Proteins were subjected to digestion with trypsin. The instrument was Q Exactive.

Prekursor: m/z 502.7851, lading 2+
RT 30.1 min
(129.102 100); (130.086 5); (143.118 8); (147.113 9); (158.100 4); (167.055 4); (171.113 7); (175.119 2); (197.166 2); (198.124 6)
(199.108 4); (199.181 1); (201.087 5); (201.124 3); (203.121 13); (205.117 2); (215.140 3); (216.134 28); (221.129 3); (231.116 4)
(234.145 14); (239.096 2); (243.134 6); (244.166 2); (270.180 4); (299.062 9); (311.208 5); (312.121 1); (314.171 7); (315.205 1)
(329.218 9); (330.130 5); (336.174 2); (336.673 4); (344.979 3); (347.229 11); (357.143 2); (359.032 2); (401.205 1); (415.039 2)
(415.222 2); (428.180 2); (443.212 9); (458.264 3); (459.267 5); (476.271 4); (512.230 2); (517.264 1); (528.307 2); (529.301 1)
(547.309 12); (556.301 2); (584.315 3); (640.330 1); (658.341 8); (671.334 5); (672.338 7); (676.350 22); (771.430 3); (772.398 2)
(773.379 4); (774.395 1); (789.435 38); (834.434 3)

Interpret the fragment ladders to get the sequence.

The precursor has m/z 502.7851 and charge 2+, which gives a neutral mass of 1003.556 Da.

For the y series, read from the C-terminus and start from water plus a proton (19.018):
y1 147.113: +128.095 = K
y2 234.145: +87.032 = S
y3 347.229: +113.084 = L/I
y4 476.271: +129.042 = E
y5 547.309: +71.038 = A
y6 676.350: +129.041 = E
y7 789.435: +113.085 = L/I
From the last y ion to the intact peptide (MH+): 215.13 = maybe K + S; order not shown

The b ladder begins at 1.007 (a proton) and is read from the N-terminus:
b2 216.134: +215.127 = maybe K + S; order not shown
b3 329.218: +113.084 = L/I
b4 458.264: +129.046 = E
b5 529.301: +71.037 = A
b6 658.341: +129.040 = E
b7 771.430: +113.089 = L/I
Last b ion to whole peptide (MH+, less water): 215.12 = maybe K + S; order not shown

So far the sequence reads [gap 215.127]LEAELSK, with masses in place of the unread parts. Leu and Ile weigh the same, so both are written L.

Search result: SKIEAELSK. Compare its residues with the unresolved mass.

Gap 215.127 -> SK (215.127)
The whole peptide comes to 1003.555 Da, against 1003.556 measured.

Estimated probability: 99%
Marked peaks:
y(1)-H2O: 129.102
y(1)-NH3: 130.086
y(1): 147.113
b(2)-H2O: 198.124
b(2)-NH3: 199.108
internal EA: 201.087
internal LS: 201.124
internal IE-CO: 215.140
b(2): 216.134
y(2): 234.145
internal IE: 243.134
b(3)-H2O: 311.208
internal EAE-H2O: 312.121
internal IEA: 314.171
b(3): 329.218
internal EAE: 330.130
y(3): 347.229
internal AELS: 401.205
internal IEAE: 443.212
b(4): 458.264
y(8)^2: 459.267
y(4): 476.271
b(5): 529.301
y(5): 547.309
b(6)-H2O: 640.330
b(6): 658.341
y(6): 676.350
b(7): 771.430
y(7): 789.435